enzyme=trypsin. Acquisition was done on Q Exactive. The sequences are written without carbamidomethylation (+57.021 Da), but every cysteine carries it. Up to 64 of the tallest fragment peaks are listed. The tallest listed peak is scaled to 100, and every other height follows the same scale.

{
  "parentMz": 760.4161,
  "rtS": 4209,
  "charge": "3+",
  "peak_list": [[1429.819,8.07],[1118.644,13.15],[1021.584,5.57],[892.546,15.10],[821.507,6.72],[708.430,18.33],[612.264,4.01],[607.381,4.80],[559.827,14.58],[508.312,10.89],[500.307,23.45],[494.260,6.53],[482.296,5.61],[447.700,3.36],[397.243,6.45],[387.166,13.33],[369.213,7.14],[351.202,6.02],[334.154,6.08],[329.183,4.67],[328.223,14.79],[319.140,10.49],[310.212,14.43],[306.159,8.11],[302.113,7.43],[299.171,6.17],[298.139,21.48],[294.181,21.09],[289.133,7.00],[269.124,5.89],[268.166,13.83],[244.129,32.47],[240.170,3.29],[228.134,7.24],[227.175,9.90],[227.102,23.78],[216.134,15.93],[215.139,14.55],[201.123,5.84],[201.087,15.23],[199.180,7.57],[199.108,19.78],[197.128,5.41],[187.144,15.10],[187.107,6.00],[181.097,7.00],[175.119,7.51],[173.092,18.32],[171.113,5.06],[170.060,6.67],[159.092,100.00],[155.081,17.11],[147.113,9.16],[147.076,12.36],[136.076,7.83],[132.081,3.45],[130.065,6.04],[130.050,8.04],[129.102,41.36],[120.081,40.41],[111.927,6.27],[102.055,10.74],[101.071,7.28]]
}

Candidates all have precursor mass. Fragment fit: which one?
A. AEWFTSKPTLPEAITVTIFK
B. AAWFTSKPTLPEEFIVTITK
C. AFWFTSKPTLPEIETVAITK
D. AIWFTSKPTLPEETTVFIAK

A

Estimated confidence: 99%
Peak annotations: {"147.113": "y1", "294.181": "y2", "508.312": "y4", "607.381": "y5", "708.430": "y6", "821.507": "y7", "892.546": "y8", "1021.584": "y9", "1118.644": "y10", "559.827": "y10^2", "1429.819": "y13", "201.087": "b2", "387.166": "b3", "129.102": "y1-H2O", "173.092": "a2", "298.139": "internal PEA", "102.055": "immonium E", "120.081": "immonium F", "159.092": "immonium W"}